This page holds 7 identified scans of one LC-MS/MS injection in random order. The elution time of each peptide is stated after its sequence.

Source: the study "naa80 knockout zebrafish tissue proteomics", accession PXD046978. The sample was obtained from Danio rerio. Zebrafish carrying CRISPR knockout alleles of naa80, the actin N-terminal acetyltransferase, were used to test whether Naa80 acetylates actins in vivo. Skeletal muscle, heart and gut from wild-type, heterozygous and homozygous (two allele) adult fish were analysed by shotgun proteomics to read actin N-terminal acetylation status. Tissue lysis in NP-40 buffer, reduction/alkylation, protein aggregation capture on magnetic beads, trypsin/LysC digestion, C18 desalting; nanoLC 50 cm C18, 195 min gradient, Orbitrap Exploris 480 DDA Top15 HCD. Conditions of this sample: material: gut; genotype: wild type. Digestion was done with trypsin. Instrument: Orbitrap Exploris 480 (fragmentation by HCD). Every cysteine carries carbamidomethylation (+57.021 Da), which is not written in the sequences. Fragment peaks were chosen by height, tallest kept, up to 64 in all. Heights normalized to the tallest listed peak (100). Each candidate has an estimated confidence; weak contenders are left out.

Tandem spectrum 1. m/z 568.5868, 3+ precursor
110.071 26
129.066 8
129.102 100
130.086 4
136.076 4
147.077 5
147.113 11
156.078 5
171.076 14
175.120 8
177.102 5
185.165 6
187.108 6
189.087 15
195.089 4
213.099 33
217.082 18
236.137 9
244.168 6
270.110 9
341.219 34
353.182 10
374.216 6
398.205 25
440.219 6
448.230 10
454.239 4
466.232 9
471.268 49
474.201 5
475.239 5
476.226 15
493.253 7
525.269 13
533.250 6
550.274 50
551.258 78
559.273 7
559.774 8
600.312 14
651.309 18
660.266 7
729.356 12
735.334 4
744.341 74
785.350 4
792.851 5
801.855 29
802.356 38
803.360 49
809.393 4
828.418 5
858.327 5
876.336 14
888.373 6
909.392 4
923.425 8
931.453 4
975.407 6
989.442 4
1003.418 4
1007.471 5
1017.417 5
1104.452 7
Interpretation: TDGESRDDVEEPAQR (99%)
Fragment assignments: 175.120 is y1; 374.216 is y3; 471.268 is y4; 236.137 is y4++; 600.312 is y5; 729.356 is y6; 828.418 is y7; 651.309 is y11++; 744.341 is y13++; 801.855 is y14++; 217.082 is b2; 876.336 is b8; 975.407 is b9; 1104.452 is b10; 454.239 is y4-NH3; 735.334 is y13-H2O++; 792.851 is y14-H2O++; 858.327 is b8-H2O; 189.087 is a2; 802.356 is y14++ isotope
RT (min): 22.8

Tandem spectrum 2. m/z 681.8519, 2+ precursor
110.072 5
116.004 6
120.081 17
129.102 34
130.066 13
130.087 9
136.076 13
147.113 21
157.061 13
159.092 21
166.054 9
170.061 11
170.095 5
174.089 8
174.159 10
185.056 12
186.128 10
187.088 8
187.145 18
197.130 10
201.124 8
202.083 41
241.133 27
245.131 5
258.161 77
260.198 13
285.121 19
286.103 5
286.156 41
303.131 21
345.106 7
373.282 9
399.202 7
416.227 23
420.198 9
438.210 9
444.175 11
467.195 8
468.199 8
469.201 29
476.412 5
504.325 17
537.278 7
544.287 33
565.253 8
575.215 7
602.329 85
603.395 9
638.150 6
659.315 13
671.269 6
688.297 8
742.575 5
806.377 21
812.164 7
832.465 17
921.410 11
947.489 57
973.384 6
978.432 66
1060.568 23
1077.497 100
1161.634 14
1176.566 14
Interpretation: SNTLDNDVMLIK (99%)
Fragment assignments: 147.113 is y1; 260.198 is y2; 373.282 is y3; 504.325 is y4; 603.395 is y5; 832.465 is y7; 947.489 is y8; 1060.568 is y9; 1161.634 is y10; 202.083 is b2; 303.131 is b3; 129.102 is y1-H2O; 130.087 is y1-NH3; 185.056 is b2-NH3; 285.121 is b3-H2O; 286.103 is b3-NH3; 174.089 is a2; 345.106 is int(DND); 444.175 is int(DNDV)
RT (min): 86.2

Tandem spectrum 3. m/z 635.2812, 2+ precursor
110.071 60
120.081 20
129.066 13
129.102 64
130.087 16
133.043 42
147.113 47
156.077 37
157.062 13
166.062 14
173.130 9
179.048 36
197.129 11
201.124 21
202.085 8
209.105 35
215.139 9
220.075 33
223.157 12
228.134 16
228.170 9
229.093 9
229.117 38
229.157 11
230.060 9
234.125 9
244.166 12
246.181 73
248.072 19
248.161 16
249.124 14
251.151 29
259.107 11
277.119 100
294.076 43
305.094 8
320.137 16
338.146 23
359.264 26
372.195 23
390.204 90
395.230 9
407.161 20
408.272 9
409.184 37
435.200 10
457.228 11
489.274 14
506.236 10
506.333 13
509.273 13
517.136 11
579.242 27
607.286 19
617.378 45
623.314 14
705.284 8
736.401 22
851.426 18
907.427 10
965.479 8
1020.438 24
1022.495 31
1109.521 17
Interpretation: CSGNDLNNFTK (99%)
Fragment assignments: 147.113 is y1; 248.161 is y2; 395.230 is y3; 509.273 is y4; 623.314 is y5; 736.401 is y6; 851.426 is y7; 965.479 is y8; 1022.495 is y9; 1109.521 is y10; 248.072 is b2; 305.094 is b3; 129.102 is y1-H2O; 130.087 is y1-NH3; 230.060 is b2-H2O; 517.136 is b5-NH3; 133.043 is a1; 220.075 is a2; 120.081 is F immonium
RT (min): 36.8

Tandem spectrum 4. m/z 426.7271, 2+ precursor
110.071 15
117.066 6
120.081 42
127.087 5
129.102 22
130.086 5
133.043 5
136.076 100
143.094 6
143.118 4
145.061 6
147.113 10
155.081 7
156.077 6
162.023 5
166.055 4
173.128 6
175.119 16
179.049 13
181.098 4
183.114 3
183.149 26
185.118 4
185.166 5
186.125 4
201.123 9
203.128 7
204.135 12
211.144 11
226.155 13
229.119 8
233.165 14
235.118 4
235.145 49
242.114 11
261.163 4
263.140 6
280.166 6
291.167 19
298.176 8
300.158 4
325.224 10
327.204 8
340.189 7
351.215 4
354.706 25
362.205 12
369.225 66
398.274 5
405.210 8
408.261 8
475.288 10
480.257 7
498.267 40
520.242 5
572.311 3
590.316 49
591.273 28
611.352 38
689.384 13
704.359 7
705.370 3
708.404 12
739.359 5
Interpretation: YVDLASGK (99%)
Fragment assignments: 147.113 is y1; 204.135 is y2; 291.167 is y3; 362.205 is y4; 475.288 is y5; 590.316 is y6; 689.384 is y7; 263.140 is b2; 129.102 is y1-H2O; 130.086 is y1-NH3; 186.125 is y2-H2O; 572.311 is y6-H2O; 235.145 is a2; 300.158 is int(DLA); 136.076 is Y immonium
RT (min): 32.0

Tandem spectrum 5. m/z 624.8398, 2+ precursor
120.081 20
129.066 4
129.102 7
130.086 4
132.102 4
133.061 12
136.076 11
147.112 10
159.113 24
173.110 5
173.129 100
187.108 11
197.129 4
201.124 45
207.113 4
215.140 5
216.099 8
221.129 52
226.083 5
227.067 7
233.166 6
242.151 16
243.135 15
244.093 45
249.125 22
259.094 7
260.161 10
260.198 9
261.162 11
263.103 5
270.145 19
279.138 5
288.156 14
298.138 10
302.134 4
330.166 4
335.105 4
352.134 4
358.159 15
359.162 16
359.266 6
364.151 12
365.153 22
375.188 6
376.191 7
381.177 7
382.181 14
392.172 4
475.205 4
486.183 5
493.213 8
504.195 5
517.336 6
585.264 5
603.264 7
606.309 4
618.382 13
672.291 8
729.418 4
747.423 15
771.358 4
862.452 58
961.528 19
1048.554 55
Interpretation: SLSVDETSAVLK (99%)
Fragment assignments: 147.112 is y1; 260.198 is y2; 359.266 is y3; 517.336 is y5; 618.382 is y6; 747.423 is y7; 862.452 is y8; 961.528 is y9; 1048.554 is y10; 201.124 is b2; 288.156 is b3; 129.102 is y1-H2O; 130.086 is y1-NH3; 729.418 is y7-H2O; 270.145 is b3-H2O; 173.129 is a2; 260.161 is a3; 159.113 is int(SV-CO); 187.108 is int(SV); 302.134 is int(SVD)
RT (min): 66.9

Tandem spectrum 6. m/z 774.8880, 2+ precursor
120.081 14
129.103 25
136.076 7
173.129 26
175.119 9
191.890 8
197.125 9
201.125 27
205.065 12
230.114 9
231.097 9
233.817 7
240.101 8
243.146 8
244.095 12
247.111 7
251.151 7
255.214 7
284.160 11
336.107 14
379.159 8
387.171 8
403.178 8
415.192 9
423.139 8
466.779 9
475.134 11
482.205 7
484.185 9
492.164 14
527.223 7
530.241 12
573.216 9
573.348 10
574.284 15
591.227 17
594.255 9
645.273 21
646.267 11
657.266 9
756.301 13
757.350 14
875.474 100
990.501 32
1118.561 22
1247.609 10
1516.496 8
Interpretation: SLTEQDPYNNVIR (99%)
Fragment assignments: 175.119 is y1; 875.474 is y7; 990.501 is y8; 1118.561 is y9; 1247.609 is y10; 201.125 is b2; 284.160 is b3-H2O; 657.266 is b6-NH3; 173.129 is a2; 136.076 is Y immonium
RT (min): 65.5

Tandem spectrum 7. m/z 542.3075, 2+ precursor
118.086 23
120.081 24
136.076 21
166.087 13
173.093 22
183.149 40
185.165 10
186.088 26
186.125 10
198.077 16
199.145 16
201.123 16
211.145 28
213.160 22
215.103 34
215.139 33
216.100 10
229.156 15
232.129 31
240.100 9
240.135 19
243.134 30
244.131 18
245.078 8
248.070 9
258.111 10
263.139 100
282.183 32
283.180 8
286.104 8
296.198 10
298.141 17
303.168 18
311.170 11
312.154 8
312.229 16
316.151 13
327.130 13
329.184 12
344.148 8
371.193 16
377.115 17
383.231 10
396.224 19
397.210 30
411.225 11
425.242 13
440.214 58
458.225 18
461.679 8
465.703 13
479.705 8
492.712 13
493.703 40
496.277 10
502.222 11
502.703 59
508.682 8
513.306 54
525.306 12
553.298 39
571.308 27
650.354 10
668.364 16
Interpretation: LEQSIPIANV (99%)
Fragment assignments: 118.086 is y1; 232.129 is y2; 303.168 is y3; 513.306 is y5; 243.134 is b2; 371.193 is b3; 458.225 is b4; 571.308 is b5; 668.364 is b6; 215.103 is y2-NH3; 496.277 is y5-NH3; 440.214 is b4-H2O; 553.298 is b5-H2O; 650.354 is b6-H2O; 215.139 is a2; 282.183 is int(PIA); 311.170 is int(QSI-H2O); 329.184 is int(QSI); 396.224 is int(PIAN)
RT (min): 104.5